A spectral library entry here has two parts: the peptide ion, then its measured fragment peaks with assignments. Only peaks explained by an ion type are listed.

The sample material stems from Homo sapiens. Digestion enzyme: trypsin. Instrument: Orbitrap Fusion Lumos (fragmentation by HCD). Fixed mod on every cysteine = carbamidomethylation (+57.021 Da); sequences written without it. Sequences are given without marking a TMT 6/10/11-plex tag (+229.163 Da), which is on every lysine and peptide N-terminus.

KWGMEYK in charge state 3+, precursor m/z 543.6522
[230.171, 1000] "tag ion"
[294.218, 262] "b1 2+"
[376.277, 452] "y1"
[387.258, 137] "b2 2+"
[415.770, 340] "b3 2+"
[481.291, 219] "b4 2+"
[537.651, 163] "parent-H2O 3+"
[539.334, 657] "y2"
[545.811, 567] "b5 2+"
[587.427, 125] "b1"
[627.344, 143] "b6 2+"
[650.369, 81] "y3-H2O"
[668.379, 302] "y3"
[799.418, 128] "y4"
[856.443, 342] "y5"
[961.567, 71] "b4"
[1042.520, 443] "y6"
[1090.605, 120] "b5"
Match probability: 0.99